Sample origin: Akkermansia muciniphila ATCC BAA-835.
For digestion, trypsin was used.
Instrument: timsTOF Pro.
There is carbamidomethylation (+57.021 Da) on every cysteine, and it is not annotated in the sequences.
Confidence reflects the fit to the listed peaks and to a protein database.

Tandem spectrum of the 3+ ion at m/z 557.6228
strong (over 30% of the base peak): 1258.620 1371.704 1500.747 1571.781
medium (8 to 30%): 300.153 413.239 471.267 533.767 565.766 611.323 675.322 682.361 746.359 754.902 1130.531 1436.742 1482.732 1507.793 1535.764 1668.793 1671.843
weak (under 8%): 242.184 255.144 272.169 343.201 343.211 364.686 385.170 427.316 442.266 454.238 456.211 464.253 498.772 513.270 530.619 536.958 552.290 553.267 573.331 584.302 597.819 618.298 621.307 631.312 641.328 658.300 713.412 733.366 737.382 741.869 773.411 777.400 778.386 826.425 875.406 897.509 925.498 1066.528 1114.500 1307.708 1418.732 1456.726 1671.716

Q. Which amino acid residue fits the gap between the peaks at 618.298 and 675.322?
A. The match is glycine (G): gap 57.024, residue mass 57.021.

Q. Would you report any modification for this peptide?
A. Reportable modification: yes; oxidation on M12.

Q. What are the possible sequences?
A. VAELKPGTEAGM[+15.9949]QAPR (99%)

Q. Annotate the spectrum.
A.
- y2, 272.169
- y3, 343.211
- y4, 471.267
- y5, 618.298
- y6, 675.322
- y7, 746.359
- y8, 875.406
- y11, 1130.531
- y11²⁺, 565.766
- y12, 1258.620
- y13, 1371.704
- y14, 1500.747
- y15, 1571.781
- b3, 300.153
- b4, 413.239
- b9, 925.498
- b10²⁺, 498.772
- y2-NH3, 255.144
- y4-NH3, 454.238
- y6-CH4SO, 611.323
- y6-NH3, 658.300
- y7-CH4SO, 682.361
- y11-CH4SO, 1066.528
- y11-CH4SO²⁺, 533.767
- y12-NH3²⁺, 621.307
- y13-CH4SO, 1307.708
- y14-CH4SO, 1436.742
- y14-H2O, 1482.732
- y14-H2O²⁺, 741.869
- y15-CH4SO, 1507.793
- a9, 897.509
- int. PGTE, 385.170
- int. AELK, 442.266
- int. PGTEA, 456.211

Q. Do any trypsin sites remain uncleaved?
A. No.

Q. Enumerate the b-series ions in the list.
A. b3, b4, b9 and b10.

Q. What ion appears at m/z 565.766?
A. mz=565.766; ion=y11²⁺; description=the last 11 residues (PGTEAGMQAPR), charge 2+